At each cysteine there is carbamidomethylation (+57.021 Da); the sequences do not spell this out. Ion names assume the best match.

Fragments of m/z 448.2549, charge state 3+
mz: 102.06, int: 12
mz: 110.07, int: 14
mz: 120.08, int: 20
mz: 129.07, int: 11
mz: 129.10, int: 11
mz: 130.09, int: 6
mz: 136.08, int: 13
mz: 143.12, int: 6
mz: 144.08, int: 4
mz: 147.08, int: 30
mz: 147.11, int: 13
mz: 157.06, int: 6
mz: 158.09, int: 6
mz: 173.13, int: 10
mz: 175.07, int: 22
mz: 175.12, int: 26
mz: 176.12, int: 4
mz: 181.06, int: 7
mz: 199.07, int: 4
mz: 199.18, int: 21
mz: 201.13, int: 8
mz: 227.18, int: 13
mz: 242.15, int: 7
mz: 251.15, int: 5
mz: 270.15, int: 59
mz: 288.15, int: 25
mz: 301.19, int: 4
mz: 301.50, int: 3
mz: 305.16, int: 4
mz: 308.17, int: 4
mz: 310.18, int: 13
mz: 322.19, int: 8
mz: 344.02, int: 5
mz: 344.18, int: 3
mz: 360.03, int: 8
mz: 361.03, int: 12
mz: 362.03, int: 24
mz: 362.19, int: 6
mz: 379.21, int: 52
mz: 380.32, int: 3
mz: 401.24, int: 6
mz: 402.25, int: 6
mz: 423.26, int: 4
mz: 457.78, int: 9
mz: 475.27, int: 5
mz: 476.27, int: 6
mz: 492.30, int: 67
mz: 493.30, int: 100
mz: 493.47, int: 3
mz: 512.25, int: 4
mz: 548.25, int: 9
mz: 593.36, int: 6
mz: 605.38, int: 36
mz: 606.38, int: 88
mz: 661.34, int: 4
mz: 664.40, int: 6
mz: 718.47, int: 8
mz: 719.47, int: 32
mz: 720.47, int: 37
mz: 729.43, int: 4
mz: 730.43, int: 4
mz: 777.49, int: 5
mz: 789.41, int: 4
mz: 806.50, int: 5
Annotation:
m/z 147.11: y1
m/z 310.18: y2
m/z 423.26: y3
m/z 593.36: y5
m/z 664.40: y6
m/z 777.49: y7
m/z 457.78: y8²⁺
m/z 129.10: y1-H2O
m/z 130.09: y1-NH3
m/z 147.08: y2-NH3²⁺
m/z 548.25: b5-H2O
m/z 102.06: a1
m/z 110.07: imm H
m/z 136.08: imm Y
Call: EDAIHLAGLIYK
Reliability: highly likely
Mods: none | Formula: C62H99N15O18 | Backbone bonds with an ion: 7 of 11 | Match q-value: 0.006 | From protein: Unconventional myosin-VIIb (MYO7B, Q6PIF6) | Protein positions: 1929-1940 | Organism: Homo sapiens | Precursor neutral mass: 1341.743 Da | Residues the ladder does not order: E1-I4, G8-L9
Further peaks fit a co-eluting peptide: SSLLLGFR (2+), giving b2 175.07, y1 175.12, b3 288.15, y2 322.19, y3 379.21, b4 401.24, y4 492.30, y5 605.38

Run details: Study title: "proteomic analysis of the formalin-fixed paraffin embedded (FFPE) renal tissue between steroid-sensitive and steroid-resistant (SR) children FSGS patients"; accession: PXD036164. This one is from Homo sapiens. Conditions of this sample: material: kidney biopsy, formalin-fixed paraffin-embedded; clinical group: focal segmental glomerulosclerosis (children). The digesting enzyme was trypsin. Instrument: Q Exactive HF (fragmentation by HCD).